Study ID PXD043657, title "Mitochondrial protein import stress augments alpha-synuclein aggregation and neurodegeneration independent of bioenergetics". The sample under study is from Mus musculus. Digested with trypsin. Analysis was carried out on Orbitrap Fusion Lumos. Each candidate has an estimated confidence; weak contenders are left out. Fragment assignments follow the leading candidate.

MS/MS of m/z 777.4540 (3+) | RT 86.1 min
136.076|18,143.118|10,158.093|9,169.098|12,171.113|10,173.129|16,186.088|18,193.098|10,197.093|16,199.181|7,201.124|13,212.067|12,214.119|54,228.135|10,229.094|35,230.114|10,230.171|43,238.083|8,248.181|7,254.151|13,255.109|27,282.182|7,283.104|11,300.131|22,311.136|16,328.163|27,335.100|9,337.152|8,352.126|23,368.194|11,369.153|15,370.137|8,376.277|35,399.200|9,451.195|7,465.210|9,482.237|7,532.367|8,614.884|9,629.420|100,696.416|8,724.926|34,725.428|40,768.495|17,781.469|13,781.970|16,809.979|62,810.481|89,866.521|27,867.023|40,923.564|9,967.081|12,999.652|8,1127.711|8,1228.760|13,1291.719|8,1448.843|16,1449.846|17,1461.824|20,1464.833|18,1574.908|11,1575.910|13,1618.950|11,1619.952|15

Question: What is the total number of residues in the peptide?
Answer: 20 residues in total.

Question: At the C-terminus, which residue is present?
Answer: Lysine (K).

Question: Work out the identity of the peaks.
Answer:
- 376.277: y1 +K(tmt)
- 532.367: y3 +GV
- 629.420: y4 +P
- 999.652: y7 +TLR
- 1127.711: y8 +Q
- 1228.760: y9 +T
- 614.884: y9++
- 696.416: y10++ +Y
- 1448.843: y11 +G
- 724.926: y11++
- 781.469: y12++ +L
- 1618.950: y13 +G
- 809.979: y13++
- 866.521: y14++ +I
- 214.119: b2 +VN
- 328.163: b3 +N
- 399.200: b4 +A
- 768.495: y5-NH3
- 197.093: b2-NH3
- 311.136: b3-NH3
- 143.118: int IG-CO
- 158.093: int NA-CO
- 171.113: int IG
- 173.129: int SL-CO
- 186.088: int NA
- 201.124: int SL
- 228.135: int GLG
- 229.094: int NN
- 230.114: int TQ
- 254.151: int PGV
- 300.131: int NNA
- 136.076: imm. Y
- 230.171: whole tag
- 725.428: y11++ isotope
- 781.970: y12++ isotope
- 810.481: y13++ isotope
- 867.023: y14++ isotope
- 1449.846: y11 isotope
- 1619.952: y13 isotope

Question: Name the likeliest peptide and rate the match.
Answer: VNNASLIGLGYTQTLRPGVK(tmt), probability 99%

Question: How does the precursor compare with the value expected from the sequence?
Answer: Since the calculated m/z is 777.4513, the error works out to +3.5 ppm.

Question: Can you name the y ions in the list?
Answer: y1, y3, y4, y7, y8, y9, y10, y11, y12, y13 and y14.